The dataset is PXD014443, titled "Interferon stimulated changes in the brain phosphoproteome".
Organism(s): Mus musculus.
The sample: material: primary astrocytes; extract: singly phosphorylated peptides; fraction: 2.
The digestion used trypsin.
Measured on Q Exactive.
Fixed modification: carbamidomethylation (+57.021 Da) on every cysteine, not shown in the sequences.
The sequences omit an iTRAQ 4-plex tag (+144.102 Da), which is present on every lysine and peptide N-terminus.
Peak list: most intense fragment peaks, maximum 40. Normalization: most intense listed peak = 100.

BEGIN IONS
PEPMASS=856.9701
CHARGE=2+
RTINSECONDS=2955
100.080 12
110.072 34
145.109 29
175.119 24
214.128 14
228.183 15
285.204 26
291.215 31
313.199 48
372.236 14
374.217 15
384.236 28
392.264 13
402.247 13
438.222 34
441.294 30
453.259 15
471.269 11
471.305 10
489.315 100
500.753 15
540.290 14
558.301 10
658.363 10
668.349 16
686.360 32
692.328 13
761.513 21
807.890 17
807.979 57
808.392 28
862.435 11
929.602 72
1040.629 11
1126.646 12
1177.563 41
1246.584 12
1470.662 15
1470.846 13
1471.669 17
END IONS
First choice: S(ph)VASSQPAKPTK (probable, 95%)
Molecular formula: C63[13C]9H126N18[15N]3O24P | Calculated monoisotopic mass: 1711.9235 Da | Share of listed intensity explained: 54% | Backbone bonds with an ion: 5 of 11 | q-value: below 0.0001 | Protein match: Tight junction protein 1 (Tjp1, P39447) | Residues: 175-186 | Species: Mus musculus | Neutral mass: 1711.926 Da | Residues the ladder does not order: S1-Q6, P7-A8
Fragment assignments: 291.215 -> y1, 392.264 -> y2, 489.315 -> y3, 761.513 -> y4, 929.602 -> y6, 471.305 -> y3-H2O, 1040.629 -> y7-NH3, 313.199 -> b2-H3PO4, 384.236 -> b3-H3PO4, 471.269 -> b4-H3PO4, 558.301 -> b5-H3PO4, 686.360 -> b6-H3PO4, 1126.646 -> b9-H3PO4, 807.979 -> p-H3PO4 2+, 441.294 -> PAK internal, 145.109 -> whole tag